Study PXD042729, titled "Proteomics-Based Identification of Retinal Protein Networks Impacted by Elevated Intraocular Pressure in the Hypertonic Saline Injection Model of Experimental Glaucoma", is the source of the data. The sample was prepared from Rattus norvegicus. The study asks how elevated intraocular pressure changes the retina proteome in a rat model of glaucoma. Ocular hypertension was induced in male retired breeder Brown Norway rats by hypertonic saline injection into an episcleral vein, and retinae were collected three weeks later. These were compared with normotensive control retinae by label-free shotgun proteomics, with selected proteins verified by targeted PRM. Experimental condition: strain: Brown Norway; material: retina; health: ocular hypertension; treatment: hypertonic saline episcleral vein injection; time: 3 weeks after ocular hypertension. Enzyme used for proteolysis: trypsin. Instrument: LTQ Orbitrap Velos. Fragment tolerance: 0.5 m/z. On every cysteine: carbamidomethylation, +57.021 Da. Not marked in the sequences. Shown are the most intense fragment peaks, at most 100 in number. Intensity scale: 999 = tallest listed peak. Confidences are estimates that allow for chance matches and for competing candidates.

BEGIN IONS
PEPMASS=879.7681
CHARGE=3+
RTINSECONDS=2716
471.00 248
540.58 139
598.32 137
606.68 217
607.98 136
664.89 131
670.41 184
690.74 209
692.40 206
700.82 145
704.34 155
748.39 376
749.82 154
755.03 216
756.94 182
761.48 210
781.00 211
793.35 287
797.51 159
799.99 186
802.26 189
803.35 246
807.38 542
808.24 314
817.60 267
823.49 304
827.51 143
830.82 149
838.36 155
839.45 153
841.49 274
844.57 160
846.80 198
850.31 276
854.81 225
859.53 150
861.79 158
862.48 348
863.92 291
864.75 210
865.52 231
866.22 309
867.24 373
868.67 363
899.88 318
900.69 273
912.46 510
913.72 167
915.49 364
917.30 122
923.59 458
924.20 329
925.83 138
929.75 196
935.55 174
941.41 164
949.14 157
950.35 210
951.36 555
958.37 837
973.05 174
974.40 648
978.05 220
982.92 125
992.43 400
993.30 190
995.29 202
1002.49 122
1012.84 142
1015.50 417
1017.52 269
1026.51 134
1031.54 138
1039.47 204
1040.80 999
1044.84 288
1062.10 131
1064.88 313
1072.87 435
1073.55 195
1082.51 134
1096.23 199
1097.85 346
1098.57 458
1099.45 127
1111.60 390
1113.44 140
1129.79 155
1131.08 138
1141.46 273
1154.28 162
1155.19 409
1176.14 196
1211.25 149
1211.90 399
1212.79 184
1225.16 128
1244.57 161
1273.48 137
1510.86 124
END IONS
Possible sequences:
  GIWHNDN[Deamidated]KTFLVWINEEDHLR 50%
  something else 50%
Peaks accounted for: 912.46 y7 | 958.37 y15²⁺ | 1015.50 y16²⁺ | 1072.87 y17²⁺ | 823.49 y19³⁺ | 838.36 b7 | 607.98 b10²⁺ | 807.38 b13²⁺